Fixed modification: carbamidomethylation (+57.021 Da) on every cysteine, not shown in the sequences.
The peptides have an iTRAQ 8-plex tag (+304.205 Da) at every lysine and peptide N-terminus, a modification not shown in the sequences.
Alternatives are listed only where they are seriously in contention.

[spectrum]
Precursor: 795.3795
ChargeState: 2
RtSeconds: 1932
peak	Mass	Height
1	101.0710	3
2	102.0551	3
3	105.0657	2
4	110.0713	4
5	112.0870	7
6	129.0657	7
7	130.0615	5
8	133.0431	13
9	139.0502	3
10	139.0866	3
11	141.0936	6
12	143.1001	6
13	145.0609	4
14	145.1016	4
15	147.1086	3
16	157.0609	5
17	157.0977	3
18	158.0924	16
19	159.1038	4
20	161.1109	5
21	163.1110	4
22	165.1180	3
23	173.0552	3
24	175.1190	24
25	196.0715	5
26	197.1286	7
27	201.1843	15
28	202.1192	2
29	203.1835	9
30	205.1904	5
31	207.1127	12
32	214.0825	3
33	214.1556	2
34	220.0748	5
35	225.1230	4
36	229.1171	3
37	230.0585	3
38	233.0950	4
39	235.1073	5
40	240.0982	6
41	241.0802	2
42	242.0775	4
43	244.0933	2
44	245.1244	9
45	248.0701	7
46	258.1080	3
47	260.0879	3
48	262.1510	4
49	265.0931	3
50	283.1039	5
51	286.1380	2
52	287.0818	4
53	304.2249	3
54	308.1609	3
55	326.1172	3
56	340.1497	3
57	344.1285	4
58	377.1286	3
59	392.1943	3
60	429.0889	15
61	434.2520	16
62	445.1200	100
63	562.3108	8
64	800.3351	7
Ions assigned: 175.12 y1, 434.25 b1, 158.09 y1-NH3, 133.04 Imm-C(cam), 245.12 y2-NH3, 562.31 b2, 112.09 Imm-R-NH3, 800.34 y7, 262.15 y2, 392.19 y3-NH3, 101.07 Imm-Q, 102.06 Imm-E
Interpretation: EQLDGSCSFSR
Assignment confidence: 0.99
Modifications: only the fixed ones | Calculated mass: 1588.7458 Da | Precursor error: -0.9 ppm | Intensity explained: 25% | Bond coverage: 5 of 10 | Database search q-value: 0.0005 | Observed mass: 1588.744 Da | Order not shown by the fragments: L3-D4, G5-F9

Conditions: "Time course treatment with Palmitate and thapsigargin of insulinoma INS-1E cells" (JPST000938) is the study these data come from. Species: Rattus rattus. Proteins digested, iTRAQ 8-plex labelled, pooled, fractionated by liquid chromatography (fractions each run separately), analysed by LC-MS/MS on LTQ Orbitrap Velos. Sample conditions: material: INS-1E insulinoma cells; strain: INS-1E. The peptides come from proteins digested with trypsin. These are HCD spectra acquired on LTQ Orbitrap Velos.